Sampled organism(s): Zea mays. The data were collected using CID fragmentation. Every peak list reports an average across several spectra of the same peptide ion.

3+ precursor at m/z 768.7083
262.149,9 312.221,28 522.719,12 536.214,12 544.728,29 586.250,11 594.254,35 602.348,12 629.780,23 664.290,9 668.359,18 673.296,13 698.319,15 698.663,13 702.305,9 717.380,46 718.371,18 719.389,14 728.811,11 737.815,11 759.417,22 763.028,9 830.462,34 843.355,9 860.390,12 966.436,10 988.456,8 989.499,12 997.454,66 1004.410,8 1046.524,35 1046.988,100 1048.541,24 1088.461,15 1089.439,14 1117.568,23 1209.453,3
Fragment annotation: 262.15: y_2 +SR, 602.35: y_5 +NLL, 717.38: y_6 +D, 830.46: y_7 +L, 1046.52: y_9 +SE, 1117.57: y_10 +A, 544.73: b_9(2+), 629.78: b_11(2+) +VA, 673.30: b_12(2+) +S, 737.82: b_13(2+) +E, 536.21: b_9-17(2+), 664.29: b_12-18(2+), 728.81: b_13-18(2+), 843.36: b_15-17(2+), 763.03: prec-17(3+), 718.37: y_6 iso1
Peptide: LTHDSYQENVASELDNLLSR (good)
Modified residues: none
Monoisotopic mass: 2303.1030 Da
Bond coverage: 8 of 19